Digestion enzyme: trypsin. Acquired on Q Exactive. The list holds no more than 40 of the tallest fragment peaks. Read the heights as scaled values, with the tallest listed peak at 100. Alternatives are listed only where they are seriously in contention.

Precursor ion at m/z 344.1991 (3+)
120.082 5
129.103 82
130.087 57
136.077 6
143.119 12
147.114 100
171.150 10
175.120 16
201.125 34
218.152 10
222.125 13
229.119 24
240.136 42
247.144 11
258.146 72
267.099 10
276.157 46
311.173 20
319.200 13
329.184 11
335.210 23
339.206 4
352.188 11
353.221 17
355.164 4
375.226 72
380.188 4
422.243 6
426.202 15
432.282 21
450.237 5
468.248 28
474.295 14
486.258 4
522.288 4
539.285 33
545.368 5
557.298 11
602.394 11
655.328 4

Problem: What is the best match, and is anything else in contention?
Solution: EKLDAVVEK (confidence 99%)

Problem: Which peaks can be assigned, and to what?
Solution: 147.114 (y1 +K), 276.157 (y2 +E), 375.226 (y3 +V), 474.295 (y4 +V), 258.146 (b2 +EK), 486.258 (b4 +LD), 557.298 (b5 +A), 129.103 (y1-H2O), 130.087 (y1-NH3), 240.136 (b2-H2O), 353.221 (b3-H2O), 468.248 (b4-H2O), 539.285 (b5-H2O), 201.125 (int LD-CO), 229.119 (int LD)

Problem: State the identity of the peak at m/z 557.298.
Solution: The peak at m/z 557.298 is assigned to b5, which represents the first 5 residues (EKLDA), charge 1+.

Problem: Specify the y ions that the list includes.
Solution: y1, y2, y3 and y4.

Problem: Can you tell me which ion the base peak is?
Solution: Assignment for m/z 147.114: y1, i.e. the last residue (K), charge 1+.